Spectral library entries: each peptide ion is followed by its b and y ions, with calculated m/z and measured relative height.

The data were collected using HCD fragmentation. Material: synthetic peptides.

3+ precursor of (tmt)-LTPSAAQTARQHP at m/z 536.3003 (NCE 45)
116.07 71 y1
253.13 6 y2
343.25 52 b1
381.19 1 y3
444.30 100 b2
537.29 3 y4
582.30 1 y11^2
608.33 7 y5
613.86 27 b10^2
628.39 49 b4
677.89 8 b11^2
699.42 41 b5
709.37 13 y6
746.42 1 b12^2
770.46 16 b6
837.43 8 y7
898.52 5 b7
908.47 4 y8
979.51 1 y9
999.57 2 b8
1066.54 3 y10
1070.60 3 b9

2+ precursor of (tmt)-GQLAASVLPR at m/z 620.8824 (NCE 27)
175.12 52 y1
272.17 94 y2
287.19 44 b1
385.26 30 y3
415.25 78 b2
484.32 10 y4
528.33 60 b3
571.36 22 y5
599.37 64 b4
642.39 38 y6
670.41 28 b5
713.43 48 y7
757.44 34 b6
826.51 30 y8
856.51 52 b7
969.59 100 b8
1066.65 6 b9

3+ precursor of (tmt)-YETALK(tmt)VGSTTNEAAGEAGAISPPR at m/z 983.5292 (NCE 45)
175.12 81 y1
272.17 16 y2
369.22 78 y3
393.23 58 b1
456.26 49 y4
522.28 87 b2
582.86 54 b6^2
623.32 93 b3
632.39 18 b7^2
640.38 15 y6
660.90 22 b8^2
694.36 100 b4
697.40 16 y7
704.42 13 b9^2
754.94 15 b10^2
768.44 75 y8
805.46 13 b11^2
807.45 64 b5
862.49 34 b12^2
897.48 15 y9
927.01 21 b13^2
954.50 27 y10
962.53 27 b14^2
1025.54 30 y11
1026.55 21 b16^2
1096.57 51 y12
1164.70 24 b6
1225.62 12 y13

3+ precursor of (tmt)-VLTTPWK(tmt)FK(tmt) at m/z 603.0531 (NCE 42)
329.24 100 b1
376.28 66 y1
440.80 14 y3^2
442.32 50 b2
523.34 78 y2
533.84 8 y4^2
543.37 48 b3
582.37 85 y5^2
632.89 17 y6^2
642.91 9 b7^2
644.42 41 b4
683.42 29 y7^2
716.44 5 b8^2
739.96 23 y8^2
880.60 15 y3
927.55 5 b6
1066.68 11 y4
1163.73 23 y5
1264.78 5 y6

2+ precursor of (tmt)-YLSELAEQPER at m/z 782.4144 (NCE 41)
175.12 100 y1
304.16 2 y2
393.23 48 b1
401.21 25 y3
506.32 23 b2
529.27 23 y4
593.35 16 b3
658.32 6 y5
722.39 56 b4
729.35 8 y6
835.48 33 b5
842.44 20 y7
906.51 24 b6
971.48 5 y8
1035.56 13 b7
1058.51 12 y9
1163.61 3 b8
1171.60 14 y10
1389.71 12 b10